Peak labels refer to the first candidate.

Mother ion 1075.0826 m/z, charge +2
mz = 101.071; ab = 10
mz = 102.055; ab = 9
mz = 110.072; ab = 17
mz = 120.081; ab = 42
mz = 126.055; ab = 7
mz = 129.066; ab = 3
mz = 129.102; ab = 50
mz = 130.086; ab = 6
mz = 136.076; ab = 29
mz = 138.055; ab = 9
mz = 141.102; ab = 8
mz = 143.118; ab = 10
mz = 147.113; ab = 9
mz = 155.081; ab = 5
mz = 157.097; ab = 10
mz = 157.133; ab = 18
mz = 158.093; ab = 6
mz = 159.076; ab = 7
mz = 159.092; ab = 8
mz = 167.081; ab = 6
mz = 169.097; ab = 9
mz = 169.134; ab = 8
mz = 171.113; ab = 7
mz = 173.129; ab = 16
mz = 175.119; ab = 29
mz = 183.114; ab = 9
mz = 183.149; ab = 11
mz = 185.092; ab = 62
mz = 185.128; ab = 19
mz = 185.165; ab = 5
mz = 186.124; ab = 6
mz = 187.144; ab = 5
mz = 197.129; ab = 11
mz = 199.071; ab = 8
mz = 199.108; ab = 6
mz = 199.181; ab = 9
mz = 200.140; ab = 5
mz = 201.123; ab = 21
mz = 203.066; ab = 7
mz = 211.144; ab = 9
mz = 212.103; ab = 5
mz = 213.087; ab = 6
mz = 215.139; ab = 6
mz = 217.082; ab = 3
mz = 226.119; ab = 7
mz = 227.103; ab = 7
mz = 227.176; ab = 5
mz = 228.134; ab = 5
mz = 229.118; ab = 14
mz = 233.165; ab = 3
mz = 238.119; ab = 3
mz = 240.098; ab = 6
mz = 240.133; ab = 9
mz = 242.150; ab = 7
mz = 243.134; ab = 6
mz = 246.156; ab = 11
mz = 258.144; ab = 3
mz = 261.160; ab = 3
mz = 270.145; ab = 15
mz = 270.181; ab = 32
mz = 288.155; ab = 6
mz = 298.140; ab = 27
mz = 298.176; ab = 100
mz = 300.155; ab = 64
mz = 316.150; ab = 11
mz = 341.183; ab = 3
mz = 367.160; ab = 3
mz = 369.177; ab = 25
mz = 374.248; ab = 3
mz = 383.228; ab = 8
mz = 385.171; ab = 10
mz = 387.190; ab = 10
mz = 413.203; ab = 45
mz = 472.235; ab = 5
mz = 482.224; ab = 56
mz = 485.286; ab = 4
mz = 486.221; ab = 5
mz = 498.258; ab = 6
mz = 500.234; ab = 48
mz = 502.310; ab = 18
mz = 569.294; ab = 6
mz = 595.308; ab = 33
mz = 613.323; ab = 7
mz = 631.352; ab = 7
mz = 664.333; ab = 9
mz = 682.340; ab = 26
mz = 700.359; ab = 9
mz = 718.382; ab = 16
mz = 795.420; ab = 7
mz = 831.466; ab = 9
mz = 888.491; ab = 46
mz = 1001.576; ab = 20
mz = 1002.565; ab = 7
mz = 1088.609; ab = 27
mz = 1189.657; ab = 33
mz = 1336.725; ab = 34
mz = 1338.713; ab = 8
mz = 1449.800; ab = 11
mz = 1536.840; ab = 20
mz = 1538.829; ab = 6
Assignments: {"175.12": "y(1)", "246.16": "y(2)", "374.25": "y(3)", "502.31": "y(4)", "631.35": "y(5)", "718.38": "y(6)", "831.47": "y(7)", "888.49": "y(8)", "1001.58": "y(9)", "1088.61": "y(10)", "1189.66": "y(11)", "1336.73": "y(12)", "1449.80": "y(13)", "1536.84": "y(14)", "185.09": "b(2)", "298.18": "b(3)", "413.20": "b(4)", "500.23": "b(5)", "613.32": "b(6)", "700.36": "b(7)", "158.09": "y(1)-NH3", "485.29": "y(4)-NH3", "167.08": "b(2)-H2O", "482.22": "b(5)-H2O", "595.31": "b(6)-H2O", "682.34": "b(7)-H2O", "795.42": "b(8)-H2O", "157.10": "a(2)", "270.18": "a(3)", "143.12": "internal LG-CO", "157.13": "internal AL-CO", "171.11": "internal LG", "173.13": "internal SL-CO", "183.11": "internal SL-H2O", "185.13": "internal AL", "199.07": "internal SE-H2O", "200.14": "internal KA", "201.12": "internal SL", "203.07": "internal DS", "217.08": "internal SE", "229.12": "internal LD", "233.17": "internal LF-CO", "240.13": "internal SLG-H2O", "258.14": "internal SLG", "261.16": "internal LF", "270.15": "internal SLS-H2O", "288.16": "internal SLS", "298.14": "internal LDS-H2O", "300.16": "internal ALD", "316.15": "internal LDS", "387.19": "internal ALDS", "101.07": "imm. Q", "102.06": "imm. E", "120.08": "imm. F"}
Peptide call: (ac)-AALDSLSLFTSLGLSEQKAR (confidence 0.99)
Modifications: acetylation on the N-terminus
Molecular formula: C94H157N25O32
Precursor error: +3.7 ppm
Cleavages seen: 18 of 19
Protein: Glutamine--tRNA ligase (QARS1, P47897)
Protein positions: 2-21
Measured neutral mass: 2148.151 Da

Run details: The sample was obtained from Homo sapiens. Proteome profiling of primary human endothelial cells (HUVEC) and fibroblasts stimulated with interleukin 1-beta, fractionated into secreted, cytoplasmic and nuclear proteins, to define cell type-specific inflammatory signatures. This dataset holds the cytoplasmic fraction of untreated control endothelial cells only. Sample conditions: strain: HUVEC (primary human umbilical vein endothelial cells); material: endothelial cells; extract: cytoplasmic protein fraction; treatment: untreated control; method: Q Exactive, data-dependent acquisition, label-free. The enzyme used for digestion was trypsin. The technique used to fragment the peptides was HCD.